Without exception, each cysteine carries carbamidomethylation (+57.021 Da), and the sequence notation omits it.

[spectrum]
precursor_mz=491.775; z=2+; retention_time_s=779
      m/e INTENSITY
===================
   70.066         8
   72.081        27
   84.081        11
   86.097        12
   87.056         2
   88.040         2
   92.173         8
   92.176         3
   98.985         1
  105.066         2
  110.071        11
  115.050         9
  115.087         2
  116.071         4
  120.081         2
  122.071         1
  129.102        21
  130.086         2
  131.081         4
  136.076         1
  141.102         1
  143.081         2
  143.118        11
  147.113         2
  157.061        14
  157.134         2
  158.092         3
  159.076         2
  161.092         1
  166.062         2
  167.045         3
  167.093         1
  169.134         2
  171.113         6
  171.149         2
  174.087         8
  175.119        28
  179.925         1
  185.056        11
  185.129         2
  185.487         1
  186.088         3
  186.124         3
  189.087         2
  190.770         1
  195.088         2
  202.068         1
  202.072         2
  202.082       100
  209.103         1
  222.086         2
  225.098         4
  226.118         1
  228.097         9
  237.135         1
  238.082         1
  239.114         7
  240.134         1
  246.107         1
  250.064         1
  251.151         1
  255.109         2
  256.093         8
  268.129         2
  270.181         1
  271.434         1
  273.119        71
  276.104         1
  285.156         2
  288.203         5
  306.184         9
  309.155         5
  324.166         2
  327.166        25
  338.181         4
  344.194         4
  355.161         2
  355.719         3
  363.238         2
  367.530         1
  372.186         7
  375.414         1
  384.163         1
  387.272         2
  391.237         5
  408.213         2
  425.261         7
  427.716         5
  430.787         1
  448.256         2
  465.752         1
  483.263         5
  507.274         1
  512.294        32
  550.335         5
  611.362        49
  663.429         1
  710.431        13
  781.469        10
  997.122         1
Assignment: SNAVVSHIR
Assignment confidence: secure
Calculated mass: 981.5356 Da | Bond coverage: 8 of 8 | From protein: Amidotransferase (VSAL_I2392, B6EJU5) | Protein's organism: Aliivibrio salmonicida | Precursor neutral mass: 981.535 Da | Residues whose order the peaks leave open: none
Ion assignments:
| m/z | ion |
|---|---|
| 175.119 | y1 |
| 288.203 | y2 |
| 425.261 | y3 |
| 512.294 | y4 |
| 611.362 | y5 |
| 306.184 | y5²⁺ |
| 710.431 | y6 |
| 355.719 | y6²⁺ |
| 781.469 | y7 |
| 391.237 | y7²⁺ |
| 448.256 | y8²⁺ |
| 202.082 | b2 |
| 273.119 | b3 |
| 372.186 | b4 |
| 158.092 | y1-NH3 |
| 185.056 | b2-NH3 |
| 255.109 | b3-H2O |
| 256.093 | b3-NH3 |
| 355.161 | b4-NH3 |
| 174.087 | a2 |
| 344.194 | a4 |
| 483.263 | precursor-NH3²⁺ |
| 143.118 | int(AV-CO) |
| 171.113 | int(AV) |
| 186.088 | int(NA) |
| 225.098 | int(SH) |
| 251.151 | int(HI) |
| 270.181 | int(AVV) |
| 285.156 | int(NAV) |
| 324.166 | int(VSH) |
| 338.181 | int(SHI) |
| 72.081 | immonium V |
| 86.097 | immonium L/I |
| 87.056 | immonium N |
| 110.071 | immonium H |

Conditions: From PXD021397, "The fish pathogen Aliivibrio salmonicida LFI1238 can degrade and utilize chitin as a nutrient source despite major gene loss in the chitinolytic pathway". Organism of origin: Aliivibrio salmonicida LFI1238. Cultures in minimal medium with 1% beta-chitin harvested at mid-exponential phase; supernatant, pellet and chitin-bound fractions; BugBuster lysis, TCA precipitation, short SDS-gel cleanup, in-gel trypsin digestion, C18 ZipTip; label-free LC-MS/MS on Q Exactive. Conditions of this sample: strain: LFI1238; medium: minimal medium with 1% beta-chitin as sole carbon source; time: mid-exponential phase. The proteins underwent trypsin digestion. Acquisition details: instrument Q Exactive, fragmentation HCD.